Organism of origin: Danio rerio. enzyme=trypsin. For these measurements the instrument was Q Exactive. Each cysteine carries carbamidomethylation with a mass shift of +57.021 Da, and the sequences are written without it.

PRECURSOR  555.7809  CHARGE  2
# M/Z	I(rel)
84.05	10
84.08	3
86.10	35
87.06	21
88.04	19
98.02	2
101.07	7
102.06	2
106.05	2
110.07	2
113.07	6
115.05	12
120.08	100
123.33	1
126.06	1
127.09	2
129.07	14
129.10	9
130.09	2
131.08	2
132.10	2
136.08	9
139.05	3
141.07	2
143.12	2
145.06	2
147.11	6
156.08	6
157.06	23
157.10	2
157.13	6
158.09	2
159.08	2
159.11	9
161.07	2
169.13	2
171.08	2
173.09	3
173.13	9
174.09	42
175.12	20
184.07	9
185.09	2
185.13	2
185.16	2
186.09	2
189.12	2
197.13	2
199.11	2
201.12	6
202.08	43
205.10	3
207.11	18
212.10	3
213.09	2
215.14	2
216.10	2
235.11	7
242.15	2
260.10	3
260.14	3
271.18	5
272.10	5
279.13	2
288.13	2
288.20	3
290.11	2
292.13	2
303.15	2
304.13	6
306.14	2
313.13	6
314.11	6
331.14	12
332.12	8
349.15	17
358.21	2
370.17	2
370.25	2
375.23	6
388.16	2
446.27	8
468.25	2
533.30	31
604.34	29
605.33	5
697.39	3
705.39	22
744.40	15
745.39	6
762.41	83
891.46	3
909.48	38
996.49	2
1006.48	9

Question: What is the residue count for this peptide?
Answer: Residue count: 11.

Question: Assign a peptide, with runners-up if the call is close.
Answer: NSFGTASASIR
Estimated confidence: 99%

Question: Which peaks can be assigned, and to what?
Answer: 120.08 imm F, 762.41 y8, 202.08 b2, 174.09 a2, 909.48 y9, 86.10 imm L/I, 533.30 y5, 604.34 y6, 705.39 y7, 87.06 a1, 175.12 y1, 207.11 internal-SF-CO, 349.15 b3, 744.40 y8-H2O, 331.14 b3-H2O, 184.07 b2-H2O, 173.13 internal-SI-CO, 446.27 y4, 332.12 b3-NH3, 235.11 internal-SF, 375.23 y3, 201.12 internal-SI, 271.18 y2-NH3, 288.20 y2, 205.10 internal-FG, 173.09 internal-TA, 891.46 y9-H2O, 159.08 internal-GT, 158.09 y1-NH3, 141.07 internal-GT-H2O, 288.13 internal-FGT-H2O, 306.14 internal-FGT, 292.13 internal-SFG, 358.21 y3-NH3, 131.08 internal-GT-CO, 388.16 b4-H2O

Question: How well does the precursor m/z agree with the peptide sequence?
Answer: m/z (calc) = 555.7805; error = +0.6 ppm.

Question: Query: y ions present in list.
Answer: y1, y2, y3, y4, y5, y6, y7, y8 and y9.

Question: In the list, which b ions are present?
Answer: b2 and b3.

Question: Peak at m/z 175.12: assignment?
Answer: The ion observed at m/z 175.12 is y1. It represents the last residue (R), charge 1+.